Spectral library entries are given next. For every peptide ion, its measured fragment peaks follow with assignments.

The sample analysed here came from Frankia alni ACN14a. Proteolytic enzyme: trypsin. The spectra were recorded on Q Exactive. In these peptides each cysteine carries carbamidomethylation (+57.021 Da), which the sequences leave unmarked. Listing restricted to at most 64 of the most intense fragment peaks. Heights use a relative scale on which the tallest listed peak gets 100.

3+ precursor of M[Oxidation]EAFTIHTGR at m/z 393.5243
86.097 Th / 100 [imm. L/I]
175.119 Th / 45 [y1+]
171.149 Th / 43
110.072 Th / 41 [imm. H]
572.353 Th / 33
470.246 Th / 29 [y4+]
187.144 Th / 26
333.188 Th / 25 [y3+]
235.627 Th / 24 [y4++]
400.230 Th / 23
326.120 Th / 22
120.081 Th / 22 [imm. F]
336.197 Th / 21
588.249 Th / 20
232.140 Th / 20 [y2+]
499.300 Th / 17
173.129 Th / 17
136.076 Th / 17
673.400 Th / 16
501.315 Th / 14
129.103 Th / 14
199.144 Th / 14
84.045 Th / 13 [imm. E-H2O]
574.331 Th / 12
197.129 Th / 12
101.072 Th / 12
215.139 Th / 11
147.113 Th / 10
489.181 Th / 10
286.141 Th / 10
684.376 Th / 10 [y6+]
112.087 Th / 10 [imm. R-NH3]
143.118 Th / 10
687.317 Th / 10
430.279 Th / 9
658.385 Th / 9
226.622 Th / 9 [y4-H2O++]
185.165 Th / 9
102.056 Th / 9 [imm. E]
150.027 Th / 9
575.325 Th / 8
84.082 Th / 8
129.066 Th / 8
342.694 Th / 8 [y6++]
329.193 Th / 8
245.078 Th / 8
312.178 Th / 7
671.383 Th / 7
583.328 Th / 7 [y5+]
365.213 Th / 7
387.273 Th / 7
372.196 Th / 7
158.093 Th / 7 [y1-NH3+]
272.170 Th / 7
149.023 Th / 7
191.118 Th / 7
345.224 Th / 7
169.134 Th / 7
155.081 Th / 6
543.366 Th / 6
292.169 Th / 6 [y5++]
130.065 Th / 6
268.165 Th / 6
285.133 Th / 6
Confidence in the match: almost certain, 99%

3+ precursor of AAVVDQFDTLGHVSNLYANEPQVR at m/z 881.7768
242.150 Th / 100 [b3+]
499.299 Th / 77 [y4+]
1290.645 Th / 73 [y11+]
976.485 Th / 69 [y8+]
813.421 Th / 63 [y7+]
1152.065 Th / 45 [y20++]
197.128 Th / 42
742.385 Th / 41 [y6+]
1389.715 Th / 36 [y12+]
1201.599 Th / 31 [y21++]
1583.792 Th / 29 [y14+]
1030.513 Th / 22 [y18++]
1086.033 Th / 21 [y19-NH3++]
1203.609 Th / 19 [y10+]
1013.474 Th / 18
1143.553 Th / 18 [y20-NH3++]
1089.572 Th / 18 [y9+]
628.343 Th / 14 [y5+]
341.218 Th / 14 [b4+]
1526.766 Th / 14 [y13+]
956.983 Th / 14 [y17++]
244.092 Th / 13 [DQ internal]
899.462 Th / 12 [y16++]
313.223 Th / 12 [a4+]
1085.537 Th / 12 [y19-H2O++]
987.464 Th / 12
1112.539 Th / 12 [b21-H2O++]
914.395 Th / 11
792.398 Th / 11 [y14++]
1094.540 Th / 11 [y19++]
199.144 Th / 10 [VV internal]
1096.654 Th / 9
763.888 Th / 9 [y13++]
1193.085 Th / 9 [y21-NH3++]
314.171 Th / 9 [VVD internal]
1391.756 Th / 9
343.161 Th / 8 [VDQ internal]
1100.522 Th / 8 [b11-NH3+]
482.272 Th / 8 [y4-NH3+]
1251.626 Th / 8
978.478 Th / 8
1144.532 Th / 8
1327.619 Th / 7
1214.548 Th / 7
1084.545 Th / 7
778.761 Th / 7
849.447 Th / 7
770.379 Th / 7
456.247 Th / 7 [b5+]
1077.527 Th / 6
985.481 Th / 6
195.088 Th / 6 [GH internal]
1143.068 Th / 6
1022.002 Th / 6 [y18-NH3++]
1696.866 Th / 6 [y15+]
357.176 Th / 6
986.470 Th / 6
1043.999 Th / 6
524.244 Th / 6
886.403 Th / 6
948.467 Th / 5 [y17-NH3++]
1426.689 Th / 5
1274.612 Th / 5
485.237 Th / 5
Confidence in the match: almost certain, 99%

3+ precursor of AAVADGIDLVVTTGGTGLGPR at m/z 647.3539
714.390 Th / 100 [y8+]
916.486 Th / 71 [y10+]
815.438 Th / 54 [y9+]
657.369 Th / 36 [y7+]
1015.554 Th / 35 [y11+]
242.150 Th / 33 [b3+]
499.302 Th / 21 [y5+]
329.192 Th / 21 [y3+]
826.433 Th / 20 [b9+]
626.325 Th / 19
143.082 Th / 18 [b2+]
713.348 Th / 18 [b8+]
175.121 Th / 16 [y1+]
880.465 Th / 15
286.140 Th / 15 [VAD internal]
197.129 Th / 15
619.318 Th / 14
684.359 Th / 12
143.118 Th / 12 [AV-CO internal]
399.221 Th / 11 [y9-H2O++]
201.124 Th / 11 [VT internal]
136.076 Th / 11
171.113 Th / 11 [AV internal]
600.351 Th / 10 [y6+]
925.497 Th / 9 [b10+]
898.476 Th / 9 [y10-H2O+]
997.546 Th / 9 [y11-H2O+]
1114.622 Th / 9 [y12+]
401.166 Th / 9 [DGID internal]
613.321 Th / 8
472.202 Th / 8
312.166 Th / 8 [y3-NH3+]
603.291 Th / 8
328.187 Th / 8 [DLV internal]
400.232 Th / 8
313.189 Th / 8 [b4+]
696.375 Th / 8 [y8-H2O+]
783.428 Th / 8
233.127 Th / 7
229.117 Th / 7 [ID internal]
185.092 Th / 7
183.112 Th / 7 [VT-H2O internal]
514.251 Th / 7
571.269 Th / 7
185.165 Th / 6
598.316 Th / 6 [b7+]
428.222 Th / 6
272.172 Th / 6 [y2+]
585.298 Th / 6
755.399 Th / 6
979.534 Th / 6
797.427 Th / 6 [y9-H2O+]
629.296 Th / 6
157.133 Th / 6
1034.556 Th / 6
318.146 Th / 6
630.363 Th / 6
798.441 Th / 6 [a9+]
442.280 Th / 6 [y4+]
159.077 Th / 6 [TG internal]
159.093 Th / 6
656.356 Th / 6
211.146 Th / 6
891.523 Th / 5
Confidence in the match: almost certain, 99%

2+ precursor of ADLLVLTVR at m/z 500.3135
86.097 Th / 100 [imm. L/I]
587.389 Th / 56 [y5+]
488.320 Th / 35 [y4+]
300.156 Th / 32 [b3+]
700.473 Th / 27 [y6+]
175.119 Th / 20 [y1+]
72.082 Th / 20 [imm. V]
70.066 Th / 16
545.287 Th / 13
375.235 Th / 11 [y3+]
199.181 Th / 10 [LL-CO internal]
187.072 Th / 10 [b2+]
272.169 Th / 9
201.124 Th / 8 [TV internal]
227.176 Th / 8 [LL internal]
173.129 Th / 7 [TV-CO internal]
813.557 Th / 6 [y7+]
141.066 Th / 6
229.120 Th / 6 [DL internal]
159.077 Th / 5 [a2+]
413.239 Th / 5 [b4+]
715.394 Th / 5
381.208 Th / 5
367.235 Th / 5
385.254 Th / 5
185.165 Th / 4 [LV-CO internal]
254.150 Th / 4
213.160 Th / 4 [LV internal]
143.119 Th / 4
328.187 Th / 4
255.146 Th / 4
158.093 Th / 4 [y1-NH3+]
110.072 Th / 4
199.146 Th / 4
274.188 Th / 4 [y2+]
120.081 Th / 3
322.186 Th / 3
358.209 Th / 3 [y3-NH3+]
102.055 Th / 3
130.065 Th / 3
115.087 Th / 3
257.161 Th / 3 [y2-NH3+]
171.150 Th / 3
215.139 Th / 3 [LT internal]
246.127 Th / 3
87.056 Th / 3
157.134 Th / 3
186.088 Th / 3
129.103 Th / 3
171.113 Th / 3
183.113 Th / 3 [TV-H2O internal]
153.103 Th / 2
286.140 Th / 2
533.287 Th / 2
104.054 Th / 2
84.045 Th / 2
342.203 Th / 2 [DLL internal]
159.092 Th / 2
187.144 Th / 2 [LT-CO internal]
658.375 Th / 2
112.087 Th / 2 [imm. R-NH3]
296.199 Th / 2
101.071 Th / 2
470.309 Th / 2 [y4-H2O+]
Confidence in the match: almost certain, 99%